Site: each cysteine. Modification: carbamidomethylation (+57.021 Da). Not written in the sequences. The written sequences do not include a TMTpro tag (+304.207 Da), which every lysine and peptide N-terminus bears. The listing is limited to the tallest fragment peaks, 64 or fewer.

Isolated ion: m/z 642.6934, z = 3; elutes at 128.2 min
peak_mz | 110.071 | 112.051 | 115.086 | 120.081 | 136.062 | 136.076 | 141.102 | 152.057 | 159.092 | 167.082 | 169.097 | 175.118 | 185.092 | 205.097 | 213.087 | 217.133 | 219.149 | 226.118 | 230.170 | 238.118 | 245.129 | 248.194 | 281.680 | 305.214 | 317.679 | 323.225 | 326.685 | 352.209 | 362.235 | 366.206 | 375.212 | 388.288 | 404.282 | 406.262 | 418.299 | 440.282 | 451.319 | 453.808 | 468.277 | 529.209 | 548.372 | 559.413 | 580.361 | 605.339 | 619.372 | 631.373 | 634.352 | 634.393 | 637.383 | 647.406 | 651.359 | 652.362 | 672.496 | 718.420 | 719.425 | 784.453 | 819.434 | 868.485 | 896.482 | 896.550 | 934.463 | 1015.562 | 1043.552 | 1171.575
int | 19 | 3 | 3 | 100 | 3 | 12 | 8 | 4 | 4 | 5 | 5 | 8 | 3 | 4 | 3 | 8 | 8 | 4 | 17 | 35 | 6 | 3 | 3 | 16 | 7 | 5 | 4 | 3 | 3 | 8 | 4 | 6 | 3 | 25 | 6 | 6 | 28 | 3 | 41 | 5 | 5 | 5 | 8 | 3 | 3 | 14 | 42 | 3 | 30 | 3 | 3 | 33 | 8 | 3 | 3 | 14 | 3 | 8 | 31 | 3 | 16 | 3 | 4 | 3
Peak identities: 451.319: y1 +K, 580.361: y2 +E, 637.383: y3 +G, 784.453: y4 +F, 468.277: b1 +Y, 652.362: b3 +PS, 896.482: b5 +PF, 1043.552: b6 +F, 281.680: y2-H2O 2+, 619.372: y3-H2O, 634.352: b3-H2O, 440.282: a1, 868.485: a5, 1015.562: a6, 167.082: PS-H2O internal, 185.092: PS internal, 205.097: FG internal, 217.133: PF-CO internal, 245.129: PF internal, 120.081: Imm-F, 136.076: Imm-Y, 305.214: cleaved tag
Putative IDs:
1. YPSPFFVFGEK (99%)
PTMs: only the fixed ones
Calculated monoisotopic mass: 1925.0584 Da
Precursor error: -0.0 ppm
Matched intensity: 59%
Bonds covered: 8 of 10
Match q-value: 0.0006
Species: Homo sapiens
Observed mass: 1925.058 Da

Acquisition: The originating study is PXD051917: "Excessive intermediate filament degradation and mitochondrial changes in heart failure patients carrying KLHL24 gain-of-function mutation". Taxonomy: Homo sapiens. Digest: trypsin. Acquisition: HCD on Orbitrap Exploris 480.